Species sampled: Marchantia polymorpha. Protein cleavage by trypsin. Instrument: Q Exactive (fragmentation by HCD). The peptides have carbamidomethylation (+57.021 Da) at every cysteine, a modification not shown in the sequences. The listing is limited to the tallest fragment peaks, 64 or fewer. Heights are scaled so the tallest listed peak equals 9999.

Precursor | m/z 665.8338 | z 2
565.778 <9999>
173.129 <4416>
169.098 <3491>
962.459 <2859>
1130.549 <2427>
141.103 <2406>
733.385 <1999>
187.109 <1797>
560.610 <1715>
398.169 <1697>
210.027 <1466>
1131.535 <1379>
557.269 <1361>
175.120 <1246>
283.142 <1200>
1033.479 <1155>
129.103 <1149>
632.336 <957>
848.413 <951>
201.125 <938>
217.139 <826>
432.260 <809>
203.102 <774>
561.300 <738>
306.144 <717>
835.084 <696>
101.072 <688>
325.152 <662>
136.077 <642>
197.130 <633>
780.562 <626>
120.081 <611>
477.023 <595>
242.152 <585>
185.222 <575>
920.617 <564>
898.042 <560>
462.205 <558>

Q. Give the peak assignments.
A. 175.12 (y1), 432.26 (y4), 561.30 (y5), 632.34 (y6), 733.39 (y7), 848.41 (y8), 962.46 (y9), 1033.48 (y10), 1130.55 (y11), 565.78 (y11(2+)), 201.13 (b2), 557.27 (y11-NH3(2+)), 173.13 (a2), 141.10 (PA-CO internal), 169.10 (PA internal), 187.11 (SV internal), 197.13 (VP internal), 283.14 (PAN internal), 398.17 (PAND internal)

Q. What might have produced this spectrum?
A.
  TVPANDTAEASVR	99%

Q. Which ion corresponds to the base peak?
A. m/z 565.778 represents y11(2+), namely the last 11 residues (PANDTAEASVR), charge 2+.